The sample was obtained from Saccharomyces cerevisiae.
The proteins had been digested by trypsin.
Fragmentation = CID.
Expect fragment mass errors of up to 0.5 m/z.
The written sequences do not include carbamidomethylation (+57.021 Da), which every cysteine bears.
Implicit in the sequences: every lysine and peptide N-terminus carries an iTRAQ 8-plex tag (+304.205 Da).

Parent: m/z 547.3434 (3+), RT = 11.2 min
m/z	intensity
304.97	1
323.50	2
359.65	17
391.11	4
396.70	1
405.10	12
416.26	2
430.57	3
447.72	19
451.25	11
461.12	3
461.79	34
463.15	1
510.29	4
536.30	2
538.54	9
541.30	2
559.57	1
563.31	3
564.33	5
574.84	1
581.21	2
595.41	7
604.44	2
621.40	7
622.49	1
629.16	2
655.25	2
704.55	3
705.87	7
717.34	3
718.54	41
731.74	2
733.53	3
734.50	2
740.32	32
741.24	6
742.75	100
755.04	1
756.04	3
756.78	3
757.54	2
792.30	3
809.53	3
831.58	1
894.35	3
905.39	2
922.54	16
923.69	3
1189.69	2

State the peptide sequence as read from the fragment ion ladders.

The precursor has m/z 547.3434 and charge 3+, which gives a neutral mass of 1639.008 Da.

y ladder (C-terminus first), start = water + proton (19.018):
y1 451.25: +432.23 = K(+304.21)
y2 564.33: +113.08 = L/I
y3 621.40: +57.07 = G
y4 718.54: +97.14 = P
y5 831.58: +113.04 = L/I
Delta mass, final y ion to intact peptide (MH+): 808.44 = an unassigned stretch

Here is the b series, read from the N-terminus and starting from a proton (1.007):
b1 461.12: +460.11 = R with the terminal +304.21
b 809.53: +348.41 = an unassigned stretch
b 922.54: +113.01 = L/I
b 1189.69: +267.15 = an unassigned stretch
Whole peptide (MH+, less water) minus the last b ion: 432.32 = K(+304.21)

The steps fix R[348.41 Da]LPGLK, where a mass stands for residues that they leave open. I and L are not distinguished.

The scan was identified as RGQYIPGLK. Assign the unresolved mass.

Gap 348.41 -> GQY (348.143)
The whole peptide comes to 1639.003 Da, against 1639.008 measured.

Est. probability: 0.99
Labelled peaks: y4++ at 359.65, b4++ at 405.10, y1 at 451.25, b1 at 461.12, b5++ at 461.79, b6++ at 510.29, b7++ at 538.54, y2 at 564.33, b8++ at 595.41, y3-NH3 at 604.44, y3 at 621.40, y3 isotope at 622.49, y4 at 718.54, b4 at 809.53, y5 at 831.58, b5 at 922.54, b5 isotope at 923.69, b8 at 1189.69